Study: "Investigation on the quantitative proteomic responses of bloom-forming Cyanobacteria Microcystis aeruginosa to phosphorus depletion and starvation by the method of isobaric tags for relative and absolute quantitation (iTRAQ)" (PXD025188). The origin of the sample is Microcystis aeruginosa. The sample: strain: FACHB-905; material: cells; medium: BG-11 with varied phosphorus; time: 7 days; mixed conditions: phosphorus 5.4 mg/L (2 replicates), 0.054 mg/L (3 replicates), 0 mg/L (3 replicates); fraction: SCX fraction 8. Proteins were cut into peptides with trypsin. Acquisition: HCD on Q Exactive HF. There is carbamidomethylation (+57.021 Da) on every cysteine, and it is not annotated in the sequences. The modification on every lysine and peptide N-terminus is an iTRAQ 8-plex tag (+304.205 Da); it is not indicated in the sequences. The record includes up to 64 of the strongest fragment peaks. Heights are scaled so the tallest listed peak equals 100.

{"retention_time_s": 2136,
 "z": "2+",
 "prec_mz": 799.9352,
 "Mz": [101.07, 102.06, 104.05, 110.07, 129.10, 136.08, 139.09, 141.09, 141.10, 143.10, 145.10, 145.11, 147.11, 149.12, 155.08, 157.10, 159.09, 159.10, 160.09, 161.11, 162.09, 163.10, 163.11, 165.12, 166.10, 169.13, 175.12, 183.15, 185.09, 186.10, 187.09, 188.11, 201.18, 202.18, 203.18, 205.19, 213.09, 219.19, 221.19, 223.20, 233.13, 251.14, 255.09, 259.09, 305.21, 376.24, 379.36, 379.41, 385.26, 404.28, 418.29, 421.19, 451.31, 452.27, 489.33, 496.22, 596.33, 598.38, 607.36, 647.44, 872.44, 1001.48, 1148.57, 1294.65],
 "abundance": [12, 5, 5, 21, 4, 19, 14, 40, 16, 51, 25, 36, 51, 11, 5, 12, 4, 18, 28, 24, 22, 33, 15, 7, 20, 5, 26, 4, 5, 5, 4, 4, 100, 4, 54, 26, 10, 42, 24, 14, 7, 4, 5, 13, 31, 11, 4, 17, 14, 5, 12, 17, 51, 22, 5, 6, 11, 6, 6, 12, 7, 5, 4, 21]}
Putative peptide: FGSFEEFK, probable
Modified residues: only the fixed ones
Calculated mass: 1597.8602 Da
Error: -2.7 ppm
Explained intensity: 8%
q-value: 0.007
Species: Microcystis aeruginosa
Neutral mass: 1597.856 Da
Stretches of unproven order: F1-S3, F4-E5
Explained peaks: 451.31 (y1); 596.33 (b3); 872.44 (b5); 598.38 (y2); 102.06 (imm E); 1001.48 (b6)